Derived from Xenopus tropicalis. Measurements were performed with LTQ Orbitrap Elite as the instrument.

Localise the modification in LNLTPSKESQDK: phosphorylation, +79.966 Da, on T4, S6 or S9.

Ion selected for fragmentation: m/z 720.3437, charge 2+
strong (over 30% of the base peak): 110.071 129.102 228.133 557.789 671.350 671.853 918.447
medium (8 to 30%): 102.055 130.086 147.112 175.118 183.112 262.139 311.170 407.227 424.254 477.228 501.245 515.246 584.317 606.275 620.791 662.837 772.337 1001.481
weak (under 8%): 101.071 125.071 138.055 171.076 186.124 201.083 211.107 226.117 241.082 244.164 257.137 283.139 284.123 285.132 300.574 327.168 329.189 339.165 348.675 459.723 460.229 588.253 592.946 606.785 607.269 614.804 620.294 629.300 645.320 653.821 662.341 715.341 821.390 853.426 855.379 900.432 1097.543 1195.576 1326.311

The answer is T4, corresponding to LNLT[Phospho]PSKESQDK. Agreement with y8++ at 459.723, y7 at 821.390 and y8 at 918.447 is found for T4 but not for S6. When tested against y4 at 477.228, y5 at 606.275 and y8 at 918.447, the placement at T4 holds and the placement at S9 does not.

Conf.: 0.99
Ions assigned: 101.071 immonium Q | 102.055 immonium E | 129.102 y1-H2O | 130.086 y1-NH3 | 147.112 y1 | 211.107 b2-NH3 | 228.133 b2 | 262.139 y2 | 424.254 b4-H3PO4 | 459.723 y8++ | 460.229 y8++ M+1 | 477.228 y4 | 501.245 y9-H3PO4++ | 557.789 y10-H3PO4++ | 588.253 y5-H2O | 606.275 y5 | 606.785 y10++ | 607.269 y5 M+1 | 614.804 y11-H3PO4++ | 671.350 parent-H3PO4++ | 671.853 parent-H3PO4++ M+1 | 821.390 y7 | 900.432 y8-H2O | 918.447 y8 | 1001.481 y9-H3PO4 | 1195.576 b11-H3PO4